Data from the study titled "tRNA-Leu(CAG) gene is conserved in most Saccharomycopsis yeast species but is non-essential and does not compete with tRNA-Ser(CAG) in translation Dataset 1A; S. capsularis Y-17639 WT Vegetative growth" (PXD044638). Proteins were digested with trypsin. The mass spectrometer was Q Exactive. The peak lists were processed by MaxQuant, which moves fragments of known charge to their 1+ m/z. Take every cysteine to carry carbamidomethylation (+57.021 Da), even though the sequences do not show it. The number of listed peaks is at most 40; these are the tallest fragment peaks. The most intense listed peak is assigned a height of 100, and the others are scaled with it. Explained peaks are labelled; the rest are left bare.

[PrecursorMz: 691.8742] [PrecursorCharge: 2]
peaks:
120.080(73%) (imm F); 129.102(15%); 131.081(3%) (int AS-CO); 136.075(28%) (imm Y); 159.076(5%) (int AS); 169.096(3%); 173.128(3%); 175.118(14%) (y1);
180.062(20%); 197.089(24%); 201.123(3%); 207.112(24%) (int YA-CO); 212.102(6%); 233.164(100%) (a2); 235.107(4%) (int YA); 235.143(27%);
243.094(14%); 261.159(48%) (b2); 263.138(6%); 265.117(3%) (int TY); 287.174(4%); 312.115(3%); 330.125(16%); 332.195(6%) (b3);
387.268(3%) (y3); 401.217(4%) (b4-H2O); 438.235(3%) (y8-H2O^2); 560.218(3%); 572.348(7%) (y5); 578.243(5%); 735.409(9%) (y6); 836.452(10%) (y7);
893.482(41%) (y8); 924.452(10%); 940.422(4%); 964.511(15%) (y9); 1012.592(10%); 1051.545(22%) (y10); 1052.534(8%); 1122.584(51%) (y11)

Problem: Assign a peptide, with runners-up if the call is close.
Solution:
1. FIASAGTYANLVR - 99%

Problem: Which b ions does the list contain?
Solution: b2 and b3.

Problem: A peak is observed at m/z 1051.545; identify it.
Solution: m/z 1051.545 is due to y10, that is, the last 10 residues (SAGTYANLVR), charge 1+.

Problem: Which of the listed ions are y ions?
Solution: y1, y3, y5, y6, y7, y8, y9, y10 and y11.

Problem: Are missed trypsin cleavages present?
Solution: Zero missed sites.